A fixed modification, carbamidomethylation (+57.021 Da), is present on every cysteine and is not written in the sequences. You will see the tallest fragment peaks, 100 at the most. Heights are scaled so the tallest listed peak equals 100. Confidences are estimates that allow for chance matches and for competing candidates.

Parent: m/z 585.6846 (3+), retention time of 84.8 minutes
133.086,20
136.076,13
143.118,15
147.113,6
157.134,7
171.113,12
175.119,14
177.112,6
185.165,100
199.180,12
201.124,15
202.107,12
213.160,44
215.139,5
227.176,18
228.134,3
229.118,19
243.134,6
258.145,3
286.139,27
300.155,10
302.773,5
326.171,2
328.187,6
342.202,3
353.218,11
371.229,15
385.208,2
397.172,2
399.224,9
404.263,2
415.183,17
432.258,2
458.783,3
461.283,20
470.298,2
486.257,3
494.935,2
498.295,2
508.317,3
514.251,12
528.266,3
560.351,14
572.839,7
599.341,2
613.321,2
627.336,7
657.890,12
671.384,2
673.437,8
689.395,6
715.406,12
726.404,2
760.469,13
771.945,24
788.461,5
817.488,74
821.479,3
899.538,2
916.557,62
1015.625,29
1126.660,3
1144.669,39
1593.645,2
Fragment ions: 147.11 y1 +K, 404.26 y3 +TR, 461.28 y4 +G, 560.35 y5 +V, 673.44 y6 +L, 760.47 y7 +S, 817.49 y8 +G, 916.56 y9 +V, 458.78 y9++, 1015.63 y10 +V, 508.32 y10++, 1144.67 y11 +E, 572.84 y11++, 657.89 y13++ +GI, 715.41 y14++ +D, 771.95 y15++ +L, 821.48 y16++ +V, 213.16 b2 +LV, 498.30 b5 +LDG, 899.54 y9-NH3, 1126.66 y11-H2O, 185.17 a2, 470.30 a5, 143.12 int. GI-CO, 171.11 int. GI, 201.12 int. SL, 215.14 int. IE-CO, 229.12 int. LD, 243.13 int. IE, 258.15 int. GSL, 286.14 int. LDG, 300.16 int. GIE, 328.19 int. VLD, 342.20 int. IEV, 371.23 int. LVGT, 385.21 int. VLDG, 399.22 int. LDGI, 415.18 int. DGIE
Peptide candidates: {"LVLDGIEVVGSLVGTRK": "very high"}
Calculated mass: 1754.0302 Da | Error: +1.0 ppm | Backbone bonds with an ion: 15 of 16 | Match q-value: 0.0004 | Observed mass: 1754.032 Da

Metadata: Proteins were digested with trypsin. The measurements were made on Q Exactive.